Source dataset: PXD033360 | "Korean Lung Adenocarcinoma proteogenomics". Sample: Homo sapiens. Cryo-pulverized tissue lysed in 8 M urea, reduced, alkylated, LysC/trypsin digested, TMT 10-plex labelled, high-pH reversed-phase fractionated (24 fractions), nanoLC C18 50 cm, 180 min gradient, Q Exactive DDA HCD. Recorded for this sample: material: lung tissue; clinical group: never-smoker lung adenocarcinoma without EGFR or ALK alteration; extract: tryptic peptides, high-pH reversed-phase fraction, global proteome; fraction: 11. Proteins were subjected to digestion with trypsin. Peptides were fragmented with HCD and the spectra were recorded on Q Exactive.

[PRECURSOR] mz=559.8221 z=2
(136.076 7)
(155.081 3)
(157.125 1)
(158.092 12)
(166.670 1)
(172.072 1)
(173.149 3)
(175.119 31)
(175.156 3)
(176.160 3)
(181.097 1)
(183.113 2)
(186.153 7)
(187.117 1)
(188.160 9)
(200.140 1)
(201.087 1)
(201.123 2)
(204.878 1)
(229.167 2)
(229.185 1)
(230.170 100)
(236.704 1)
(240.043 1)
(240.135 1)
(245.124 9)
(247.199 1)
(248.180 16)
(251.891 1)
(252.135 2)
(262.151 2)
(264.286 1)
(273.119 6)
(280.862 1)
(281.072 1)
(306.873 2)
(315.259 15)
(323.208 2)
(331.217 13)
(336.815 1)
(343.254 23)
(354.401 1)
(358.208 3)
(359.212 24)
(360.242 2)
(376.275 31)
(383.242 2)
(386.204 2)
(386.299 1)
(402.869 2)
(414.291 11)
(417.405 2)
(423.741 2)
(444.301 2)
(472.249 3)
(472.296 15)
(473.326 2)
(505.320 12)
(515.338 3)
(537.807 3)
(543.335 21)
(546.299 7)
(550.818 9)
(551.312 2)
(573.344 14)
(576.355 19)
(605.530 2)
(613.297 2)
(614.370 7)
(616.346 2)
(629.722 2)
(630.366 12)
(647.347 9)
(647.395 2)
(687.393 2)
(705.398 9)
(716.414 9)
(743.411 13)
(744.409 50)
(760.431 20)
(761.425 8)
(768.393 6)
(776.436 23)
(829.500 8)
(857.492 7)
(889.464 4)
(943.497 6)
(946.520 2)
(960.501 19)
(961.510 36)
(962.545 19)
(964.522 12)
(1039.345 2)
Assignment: (+229.16)-ELTGNLSR
Estimated confidence: very high, 99%
Lower-ranked matches: none
Modified residues: a TMT 6/10/11-plex tag on the N-terminus | Formula: C44[13C]4H84N13[15N]O16 | Precursor mass error: +0.2 ppm | Share of listed intensity explained: 49% | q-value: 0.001 | Taxon: Homo sapiens | Measured neutral mass: 1117.630 Da | Order taken from the database: none
Assignments:
  158.092 y1-NH3
  175.119 y1
  230.170 whole tag
  245.124 y2-NH3
  262.151 y2
  273.119 TGN internal
  331.217 a1
  358.208 y3-NH3
  359.212 b1
  386.204 LTGN internal
  444.301 a2
  472.249 y4-NH3
  472.296 b2
  546.299 y5
  550.818 parent-H2O(2+)
  551.312 parent-NH3(2+)
  573.344 b3
  630.366 b4
  647.347 y6
  716.414 a5
  743.411 y7-NH3
  744.409 b5
  760.431 y7
  829.500 a6
  857.492 b6